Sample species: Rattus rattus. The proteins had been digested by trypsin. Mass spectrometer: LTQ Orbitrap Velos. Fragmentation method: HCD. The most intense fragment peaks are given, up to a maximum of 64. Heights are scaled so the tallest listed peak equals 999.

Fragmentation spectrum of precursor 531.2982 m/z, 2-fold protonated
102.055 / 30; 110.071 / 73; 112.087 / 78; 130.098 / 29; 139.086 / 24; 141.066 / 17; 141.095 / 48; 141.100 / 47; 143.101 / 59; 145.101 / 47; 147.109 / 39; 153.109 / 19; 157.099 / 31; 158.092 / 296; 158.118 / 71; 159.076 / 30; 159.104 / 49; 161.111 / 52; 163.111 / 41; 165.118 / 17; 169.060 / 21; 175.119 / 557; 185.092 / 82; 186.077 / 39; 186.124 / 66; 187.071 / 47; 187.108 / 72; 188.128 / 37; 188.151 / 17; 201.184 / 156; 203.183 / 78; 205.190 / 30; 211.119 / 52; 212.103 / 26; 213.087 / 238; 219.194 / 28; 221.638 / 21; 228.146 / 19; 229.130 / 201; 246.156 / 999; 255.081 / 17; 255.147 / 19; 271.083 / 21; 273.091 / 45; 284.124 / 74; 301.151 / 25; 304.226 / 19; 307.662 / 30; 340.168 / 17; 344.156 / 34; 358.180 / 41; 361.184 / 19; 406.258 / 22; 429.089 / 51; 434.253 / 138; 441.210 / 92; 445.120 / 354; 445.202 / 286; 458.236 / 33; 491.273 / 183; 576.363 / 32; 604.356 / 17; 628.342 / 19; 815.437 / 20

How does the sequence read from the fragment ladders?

The precursor sits at m/z 531.2982 with charge 2+, so the neutral mass is 1060.582 Da.

y ladder (C-terminus first), start = water + proton (19.018):
y1 175.119: +156.101 = R
y2 246.156: +71.037 = A
y3 361.184: +115.028 = D
y4 458.236: +97.052 = P
y6 628.342: +170.106 = a gap that may be A + V, or G + L/I (this step gives no order)
Delta mass, final y ion to intact peptide (MH+): 433.25 = E with the terminal +304.21

Reading the b ions from the N-terminus, with a proton (1.007) as the start:
b1 434.253: +433.246 = E with the terminal +304.21
b2 491.273: +57.020 = G
b3 604.356: +113.083 = L/I

It matches (+304.21)-EGIPDAR, which is 1060.582 Da by calculation. The mass differences alone cannot distinguish L from I.

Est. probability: 99%
Peak annotations:
E immonium: 102.055
R-NH3 immonium: 112.087
y(1)-NH3: 158.092
internal DA-CO: 159.076
y(1): 175.119
internal PD-CO: 185.092
internal DA: 187.071
internal PD: 213.087
y(2)-H2O: 228.146
y(2)-NH3: 229.130
y(2): 246.156
internal PDA: 284.124
y(3)-NH3: 344.156
y(3): 361.184
a(1): 406.258
b(1): 434.253
y(4)-NH3: 441.210
y(4): 458.236
b(2): 491.273
a(3): 576.363
b(3): 604.356
y(6): 628.342